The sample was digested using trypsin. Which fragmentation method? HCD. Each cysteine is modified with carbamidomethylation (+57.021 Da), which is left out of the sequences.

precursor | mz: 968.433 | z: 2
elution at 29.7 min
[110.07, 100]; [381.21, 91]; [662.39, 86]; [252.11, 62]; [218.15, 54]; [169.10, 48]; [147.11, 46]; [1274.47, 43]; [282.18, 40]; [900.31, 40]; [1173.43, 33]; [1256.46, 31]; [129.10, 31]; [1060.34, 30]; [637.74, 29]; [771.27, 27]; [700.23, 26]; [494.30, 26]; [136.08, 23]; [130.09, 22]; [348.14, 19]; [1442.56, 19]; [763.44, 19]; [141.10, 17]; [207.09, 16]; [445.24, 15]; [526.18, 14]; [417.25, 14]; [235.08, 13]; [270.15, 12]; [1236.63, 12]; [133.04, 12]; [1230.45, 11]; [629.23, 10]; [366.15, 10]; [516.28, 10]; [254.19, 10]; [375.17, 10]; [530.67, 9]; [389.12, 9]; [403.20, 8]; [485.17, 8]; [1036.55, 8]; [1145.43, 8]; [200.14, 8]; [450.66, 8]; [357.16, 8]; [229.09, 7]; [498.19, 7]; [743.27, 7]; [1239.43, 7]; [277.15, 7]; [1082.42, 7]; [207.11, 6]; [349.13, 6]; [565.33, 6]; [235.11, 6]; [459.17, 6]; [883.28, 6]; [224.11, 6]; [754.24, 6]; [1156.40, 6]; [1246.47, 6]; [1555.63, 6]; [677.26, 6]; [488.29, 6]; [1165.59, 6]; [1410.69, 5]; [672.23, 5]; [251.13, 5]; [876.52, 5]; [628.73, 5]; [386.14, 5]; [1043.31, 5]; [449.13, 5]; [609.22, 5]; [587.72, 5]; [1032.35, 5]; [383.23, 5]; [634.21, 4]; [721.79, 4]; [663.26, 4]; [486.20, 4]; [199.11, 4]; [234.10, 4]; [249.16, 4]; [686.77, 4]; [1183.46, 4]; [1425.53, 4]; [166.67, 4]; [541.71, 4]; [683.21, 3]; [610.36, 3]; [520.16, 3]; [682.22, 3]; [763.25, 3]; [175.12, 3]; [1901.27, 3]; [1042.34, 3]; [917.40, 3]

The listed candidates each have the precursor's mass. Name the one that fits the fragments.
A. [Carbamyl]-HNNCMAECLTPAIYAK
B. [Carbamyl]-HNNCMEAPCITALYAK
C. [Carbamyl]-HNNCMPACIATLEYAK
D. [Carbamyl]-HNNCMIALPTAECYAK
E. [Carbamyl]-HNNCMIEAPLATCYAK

Choice A ([Carbamyl]-HNNCMAECLTPAIYAK). Matches (b and y ions) = 22 for A, 12 for B, 6 for C, 6 for D and 6 for E.

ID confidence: secure, 99%
Ion assignments:
ion	m/z
imm(H)	110.07
y1-H2O	129.10
y1-NH3	130.09
imm(C(cam))	133.04
imm(Y)	136.08
internal PA-CO	141.10
y1	147.11
internal PA	169.10
internal TP	199.11
y2-H2O	200.14
internal YA-CO	207.11
y2	218.15
internal NN	229.09
internal YA	235.11
internal IY-CO	249.16
internal TPA	270.15
internal IY	277.15
internal PAI	282.18
internal CLT-H2O	357.16
internal CLT	375.17
y3	381.21
internal LTPA	383.23
internal NNC	389.12
internal PAIY	445.24
y4	494.30
internal PAIYA	516.28
internal NNCM	520.16
b8²⁺	530.67
y5	565.33
b10-H2O²⁺	628.73
b10-NH3²⁺	629.23
b10²⁺	637.74
y6	662.39
a5	672.23
b11-H2O²⁺	677.26
b5-H2O	682.22
b5-NH3	683.21
b5	700.23
b12²⁺	721.79
a6	743.27
b6-NH3	754.24
y7	763.44
b6	771.27
y8	876.52
b7-NH3	883.28
b7	900.31
a8	1032.35
y9	1036.55
b8-H2O	1042.34
b8-NH3	1043.31
b8	1060.34
a9	1145.43
b9-NH3	1156.40
y10	1165.59
b9	1173.43
y11	1236.63
a10	1246.47
b10-H2O	1256.46
b10	1274.47
b12-NH3	1425.53
b12	1442.56
b13	1555.63